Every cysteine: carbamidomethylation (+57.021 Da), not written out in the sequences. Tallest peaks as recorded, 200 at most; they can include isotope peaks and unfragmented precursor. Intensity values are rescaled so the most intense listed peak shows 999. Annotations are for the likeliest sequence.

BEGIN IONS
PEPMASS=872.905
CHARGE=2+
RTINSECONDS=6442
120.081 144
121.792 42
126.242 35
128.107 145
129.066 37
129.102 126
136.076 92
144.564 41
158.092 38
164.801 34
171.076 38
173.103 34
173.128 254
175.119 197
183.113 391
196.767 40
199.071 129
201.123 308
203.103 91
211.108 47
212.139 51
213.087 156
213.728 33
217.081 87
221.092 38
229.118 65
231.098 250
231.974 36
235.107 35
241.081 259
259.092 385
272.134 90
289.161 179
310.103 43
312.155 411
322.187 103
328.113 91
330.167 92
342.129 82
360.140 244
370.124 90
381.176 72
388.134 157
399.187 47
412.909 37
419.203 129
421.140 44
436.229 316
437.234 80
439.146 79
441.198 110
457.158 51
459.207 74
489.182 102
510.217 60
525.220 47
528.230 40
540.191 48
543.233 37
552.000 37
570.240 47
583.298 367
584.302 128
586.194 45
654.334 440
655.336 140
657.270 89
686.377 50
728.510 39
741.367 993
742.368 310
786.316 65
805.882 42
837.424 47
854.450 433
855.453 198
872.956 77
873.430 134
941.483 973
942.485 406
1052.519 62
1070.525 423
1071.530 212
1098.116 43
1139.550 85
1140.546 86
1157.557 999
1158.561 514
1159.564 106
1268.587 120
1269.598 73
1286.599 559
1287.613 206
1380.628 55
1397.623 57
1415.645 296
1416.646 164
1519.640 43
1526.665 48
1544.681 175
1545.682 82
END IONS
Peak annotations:
1157.557: y10
741.367: y6
941.483: y8
1286.599: y11
1158.561: y10 iso1
654.334: y5
854.450: y7
1070.525: y9
312.155: b3-H2O
942.485: y8 iso1
183.113: b2-H2O
259.092: internal EE
583.298: y4
436.229: y3
742.368: y6 iso1
201.123: b2
1415.645: y12
241.081: internal EE-H2O
173.128: a2
231.098: internal TE
360.140: internal TEE
1071.530: y9 iso1
1287.613: y11 iso1
855.453: y7 iso1
175.119: y1
289.161: y2
1544.681: y13
1416.646: y12 iso1
388.134: internal EEE
213.087: internal TE-H2O
120.081: imm. F
655.336: y5 iso1
199.071: internal ES-H2O
419.203: y3-NH3
584.302: y4 iso1
1268.587: y11-H2O
441.198: b4-H2O
1159.564: y10 iso2
489.182: internal TEEE
330.167: b3
203.103: internal TE-CO
370.124: internal EEE-H2O
272.134: y2-NH3
657.270: b6-H2O
217.081: internal ES
1140.546: y10-H2O iso1
1139.550: y10-H2O
342.129: internal TEE-H2O
1545.682: y13 iso1
437.234: y3 iso1
459.207: b4
1269.598: y11-H2O iso1
786.316: b7-H2O
1052.519: y9-H2O
1397.623: y12-H2O
1526.665: y13-H2O
570.240: b5-H2O
837.424: y7-NH3
158.092: y1-NH3
Candidate: VTEEESESLSAFFNR
Reliability: high
Formula: C75H113N19O29 | Share of listed intensity explained: 85% | Bonds covered: 13 of 14 | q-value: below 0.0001 | Order not fixed by the main ion series: V1-T2

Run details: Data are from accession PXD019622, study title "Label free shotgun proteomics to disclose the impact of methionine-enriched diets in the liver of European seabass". The sample was prepared from Dicentrarchus labrax. Experimental condition: material: liver; time: 85 days of feeding. The enzyme used for digestion was trypsin. MS/MS acquired on Q Exactive.